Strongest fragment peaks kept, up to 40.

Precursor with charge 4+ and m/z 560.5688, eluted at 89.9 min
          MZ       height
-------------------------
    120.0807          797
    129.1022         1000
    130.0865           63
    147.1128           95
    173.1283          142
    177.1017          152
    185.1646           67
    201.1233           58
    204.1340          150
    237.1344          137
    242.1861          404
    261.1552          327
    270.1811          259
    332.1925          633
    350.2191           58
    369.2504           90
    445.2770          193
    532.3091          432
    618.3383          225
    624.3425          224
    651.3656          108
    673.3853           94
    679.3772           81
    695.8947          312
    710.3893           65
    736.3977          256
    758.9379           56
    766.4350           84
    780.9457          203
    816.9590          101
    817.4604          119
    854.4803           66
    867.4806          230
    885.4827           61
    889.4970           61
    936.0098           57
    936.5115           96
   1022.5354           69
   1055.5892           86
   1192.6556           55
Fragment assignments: 147.1128 = y1; 204.1340 = y2; 261.1552 = y3; 332.1925 = y4; 445.2770 = y5; 532.3091 = y6; 679.3772 = y7; 736.3977 = y8; 766.4350 = y16(2+); 816.9590 = y17(2+); 867.4806 = y18(2+); 936.0098 = y19(2+); 624.3425 = y19(3+); 270.1811 = b2; 369.2504 = b3; 695.8947 = b13(2+); 780.9457 = b15(2+); 854.4803 = b16(2+); 130.0865 = y1-NH3; 129.1022 = a1; 242.1861 = a2; 173.1283 = internal-SI-CO; 201.1233 = internal-SI; 237.1344 = internal-VH; 350.2191 = internal-LVH; 120.0807 = imm(F); 817.4604 = y17(2+) isotope; 936.5115 = y19(2+) isotope
Assignment: [Carbamidomethyl]-VLVHTTLIRDGAGLGFSIAGGK, probability 70%

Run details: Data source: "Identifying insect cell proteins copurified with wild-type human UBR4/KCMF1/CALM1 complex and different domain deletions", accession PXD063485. Sampled organism(s): Trichoplusia ni. The proteins underwent trypsin digestion. Acquired on Orbitrap Exploris 480 with HCD.